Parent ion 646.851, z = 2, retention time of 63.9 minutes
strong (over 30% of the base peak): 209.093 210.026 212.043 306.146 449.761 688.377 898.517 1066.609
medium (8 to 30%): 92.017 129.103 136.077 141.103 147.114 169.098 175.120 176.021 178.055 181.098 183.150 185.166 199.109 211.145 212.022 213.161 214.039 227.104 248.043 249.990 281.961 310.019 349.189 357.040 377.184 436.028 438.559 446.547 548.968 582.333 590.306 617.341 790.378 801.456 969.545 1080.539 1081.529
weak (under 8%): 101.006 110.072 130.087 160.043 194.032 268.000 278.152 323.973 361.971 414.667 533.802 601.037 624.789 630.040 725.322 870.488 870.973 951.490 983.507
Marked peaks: {"y1 +R": 175.120, "y6": 617.341, "y7 +A": 688.377, "y8 +L": 801.456, "y9 +P": 898.517, "y9^2": 449.761, "y10 +A": 969.545, "y11 +P": 1066.609, "y11^2": 533.802, "y12^2 +P": 582.333, "b2 +EP": 227.104, "b2-H2O": 209.093, "b3-H2O": 306.146, "b4-H2O": 377.184, "a2": 199.109, "int PA-CO": 141.103, "int PA": 169.098, "int PL-CO": 183.150, "int PL": 211.145}
Shortlist:
1. EPPAPLAGNTGLR: very strong
Mods: none
Share of listed intensity explained: 49%
Backbone bonds with an ion: 8 of 12

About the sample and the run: The protease used was trypsin. The instrument was Q Exactive.